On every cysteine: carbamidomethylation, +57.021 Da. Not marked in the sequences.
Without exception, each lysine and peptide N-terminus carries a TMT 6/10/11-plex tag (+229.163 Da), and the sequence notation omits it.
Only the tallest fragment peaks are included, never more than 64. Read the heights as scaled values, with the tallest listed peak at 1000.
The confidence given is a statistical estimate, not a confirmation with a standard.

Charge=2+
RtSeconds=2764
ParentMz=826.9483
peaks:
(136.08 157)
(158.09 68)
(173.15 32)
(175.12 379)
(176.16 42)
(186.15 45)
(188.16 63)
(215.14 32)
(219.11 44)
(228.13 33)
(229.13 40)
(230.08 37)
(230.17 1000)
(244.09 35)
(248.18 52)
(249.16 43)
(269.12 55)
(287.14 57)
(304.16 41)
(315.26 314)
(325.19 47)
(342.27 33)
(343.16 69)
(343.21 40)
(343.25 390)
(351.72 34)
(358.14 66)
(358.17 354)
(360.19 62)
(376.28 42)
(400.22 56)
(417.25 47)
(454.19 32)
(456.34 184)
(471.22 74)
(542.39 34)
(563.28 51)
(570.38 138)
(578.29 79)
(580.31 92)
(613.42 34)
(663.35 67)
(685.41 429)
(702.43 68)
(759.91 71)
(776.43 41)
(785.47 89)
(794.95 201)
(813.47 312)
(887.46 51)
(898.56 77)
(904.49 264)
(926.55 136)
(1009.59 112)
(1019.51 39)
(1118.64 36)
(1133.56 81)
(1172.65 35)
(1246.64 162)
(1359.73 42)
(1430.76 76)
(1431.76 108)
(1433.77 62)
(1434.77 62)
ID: ILNDQLM[+15.9949]YLER 0.99
Mods: oxidation on M7 | Molecular formula: C70[13C]4H122N17[15N]O22S | Mass error: +0.9 ppm | Intensity explained: 75% | Bond coverage: 10 of 10 | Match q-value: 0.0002 | From protein: Glutamate carboxypeptidase 2 (Folh1, P70627) | Protein's organism: Rattus norvegicus
Marked peaks:
- 230.17: cleaved tag
- 685.41: b4
- 343.25: b1
- 175.12: y1
- 315.26: a1
- 813.47: b5
- 904.49: y7-CH4SO
- 794.95: precursor-CH4SO^2+
- 456.34: b2
- 1246.64: y10-CH4SO
- 136.08: immonium Y
- 570.38: b3
- 926.55: b6
- 1009.59: b7-CH4SO
- 580.31: y4
- 785.47: a5
- 1133.56: y9-CH4SO
- 898.56: a6
- 471.22: LNDQ internal
- 343.16: LND internal
- 158.09: y1-NH3
- 663.35: y5-CH4SO
- 358.14: NDQ internal
- 287.14: y2-NH3
- 400.22: y3-NH3
- 563.28: y4-NH3
- 417.25: y3
- 776.43: y6-CH4SO
- 304.16: y2
- 1019.51: y8-CH4SO
- 230.08: ND internal
- 1172.65: b8-CH4SO
- 244.09: DQ internal
- 542.39: a3
- 228.13: LN internal

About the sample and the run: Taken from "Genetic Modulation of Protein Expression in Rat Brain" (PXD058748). Sample from Rattus norvegicus. Sample conditions: material: whole brain. Proteolysis: trypsin. The instrument in this experiment was Orbitrap Fusion; ions were fragmented by HCD.